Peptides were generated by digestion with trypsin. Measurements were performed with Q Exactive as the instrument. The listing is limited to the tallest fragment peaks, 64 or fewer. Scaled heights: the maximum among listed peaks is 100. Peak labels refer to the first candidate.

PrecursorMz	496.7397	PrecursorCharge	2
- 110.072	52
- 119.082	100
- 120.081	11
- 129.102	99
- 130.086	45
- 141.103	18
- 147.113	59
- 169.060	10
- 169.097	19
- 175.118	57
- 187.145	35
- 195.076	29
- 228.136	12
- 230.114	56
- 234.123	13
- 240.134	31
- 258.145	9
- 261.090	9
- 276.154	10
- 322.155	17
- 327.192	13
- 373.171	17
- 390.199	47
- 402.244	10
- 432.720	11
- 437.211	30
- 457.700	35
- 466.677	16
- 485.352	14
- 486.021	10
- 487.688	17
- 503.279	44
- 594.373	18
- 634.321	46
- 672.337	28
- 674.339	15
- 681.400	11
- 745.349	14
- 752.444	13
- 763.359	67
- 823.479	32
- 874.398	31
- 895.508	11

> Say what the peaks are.
ion	m/z
y1	147.11
y2	276.15
y3	390.20
y4	503.28
y5	634.32
y6	763.36
b2	230.11
y1-H2O	129.10
y1-NH3	130.09
y2-H2O	258.15
y3-NH3	373.17
y6-H2O	745.35
y7-NH3	874.40
y7-H2O 2+	437.21

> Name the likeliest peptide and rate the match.
TQEMINEK - 99%